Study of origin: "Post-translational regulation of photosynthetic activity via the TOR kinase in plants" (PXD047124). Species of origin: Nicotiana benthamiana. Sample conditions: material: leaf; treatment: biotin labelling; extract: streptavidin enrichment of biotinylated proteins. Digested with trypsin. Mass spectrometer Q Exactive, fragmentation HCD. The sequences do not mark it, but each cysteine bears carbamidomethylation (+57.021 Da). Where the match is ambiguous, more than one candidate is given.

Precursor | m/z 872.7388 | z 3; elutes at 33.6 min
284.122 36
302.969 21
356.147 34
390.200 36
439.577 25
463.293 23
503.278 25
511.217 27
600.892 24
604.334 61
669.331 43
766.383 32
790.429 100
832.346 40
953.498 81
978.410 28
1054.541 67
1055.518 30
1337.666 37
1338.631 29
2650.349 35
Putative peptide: ISM[Oxidation]PEEEYLNGPGETYSVTLNEK
Probability correct: 90%
Mass error: -0.1 ppm
Share of listed intensity explained: 63%
Bonds covered: 8 of 22
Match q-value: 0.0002
From protein: Plastocyanin (D2DMF5)
Measured neutral mass: 2615.195 Da
Order not shown by the fragments: I1-E7, Y8-G11, P12-E14, S17-V18, N21-K23
Ion assignments: 356.15 internal-PEE | 390.20 y3 | 503.28 y4 | 604.33 y5 | 669.33 y12^2 | 790.43 y7 | 832.35 b7 | 953.50 y8 | 1054.54 y9 | 1337.67 y12